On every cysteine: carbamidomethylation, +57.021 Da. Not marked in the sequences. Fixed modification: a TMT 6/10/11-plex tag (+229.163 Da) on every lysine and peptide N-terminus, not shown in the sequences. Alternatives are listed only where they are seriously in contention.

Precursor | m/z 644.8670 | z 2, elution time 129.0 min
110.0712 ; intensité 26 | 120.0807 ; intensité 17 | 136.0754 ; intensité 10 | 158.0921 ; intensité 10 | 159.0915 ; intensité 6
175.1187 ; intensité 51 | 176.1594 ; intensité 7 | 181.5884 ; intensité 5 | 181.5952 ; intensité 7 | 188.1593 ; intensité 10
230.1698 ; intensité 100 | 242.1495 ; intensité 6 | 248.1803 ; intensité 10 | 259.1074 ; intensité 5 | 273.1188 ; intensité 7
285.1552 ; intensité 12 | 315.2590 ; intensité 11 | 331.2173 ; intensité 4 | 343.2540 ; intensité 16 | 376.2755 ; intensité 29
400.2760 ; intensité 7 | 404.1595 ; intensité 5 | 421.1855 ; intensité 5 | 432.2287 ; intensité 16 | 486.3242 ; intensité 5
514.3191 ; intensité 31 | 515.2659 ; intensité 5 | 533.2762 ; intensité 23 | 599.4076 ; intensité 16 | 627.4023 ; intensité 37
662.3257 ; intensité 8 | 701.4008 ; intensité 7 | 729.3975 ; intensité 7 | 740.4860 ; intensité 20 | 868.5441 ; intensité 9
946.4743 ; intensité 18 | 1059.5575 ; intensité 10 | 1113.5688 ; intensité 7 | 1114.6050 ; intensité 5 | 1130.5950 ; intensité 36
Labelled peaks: 230.1698 cleaved tag; 175.1187 y1; 627.4023 b4; 514.3191 b3; 740.4860 b5; 946.4743 y8; 343.2540 b1; 599.4076 a4; 285.1552 internal GNL; 315.2590 a1; 158.0921 y1-NH3; 868.5441 b6; 662.3257 y5; 400.2760 b2; 273.1188 y2-NH3; 1114.6050 b8; 486.3242 a3; 404.1595 y3-NH3; 421.1855 y3
What it could be:
1. LGNLLQMDR	low
2. LGNILQMDR	low
Mass alone cannot separate the I and L versions.
Neutral mass: 1287.719 Da

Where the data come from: Sampled organism(s): Sus scrofa domesticus. Conditions of this sample: material: lung tissue; tmt mix: control and hydrogen sulfide inhalation lung samples; fraction: fraction 4. Protease: trypsin. Spectra were recorded on Orbitrap Fusion Lumos using HCD fragmentation.